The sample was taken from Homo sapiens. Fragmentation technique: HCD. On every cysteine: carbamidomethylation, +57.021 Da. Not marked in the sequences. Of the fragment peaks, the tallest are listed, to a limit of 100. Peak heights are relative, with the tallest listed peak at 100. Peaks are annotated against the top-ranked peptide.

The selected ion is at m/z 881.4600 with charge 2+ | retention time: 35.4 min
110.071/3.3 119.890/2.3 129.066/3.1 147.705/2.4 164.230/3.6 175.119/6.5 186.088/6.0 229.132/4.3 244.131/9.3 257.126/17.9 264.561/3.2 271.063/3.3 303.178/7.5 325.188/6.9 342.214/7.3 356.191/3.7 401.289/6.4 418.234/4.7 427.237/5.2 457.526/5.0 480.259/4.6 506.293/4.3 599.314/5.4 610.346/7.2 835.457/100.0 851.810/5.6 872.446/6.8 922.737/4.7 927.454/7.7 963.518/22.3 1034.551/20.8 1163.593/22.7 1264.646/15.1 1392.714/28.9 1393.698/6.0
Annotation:
175.119,y1
303.178,y2
610.346,y5
835.457,y7
963.518,y8
1034.551,y9
1163.593,y10
1264.646,y11
1392.714,y13
129.066,b2
186.088,b3
257.126,b4
427.237,b6
599.314,b8
927.454,b11
480.259,b7-H2O
229.132,a4
872.446,parent-H2O++
110.071,H immonium
Putative peptide: AGGALGATEAQPQGHLQR
ID confidence: 99%
Mass error: +7.7 ppm
Share of listed intensity explained: 79%
Bond coverage: 13 of 17
Taxon: Homo sapiens
Observed mass: 1760.905 Da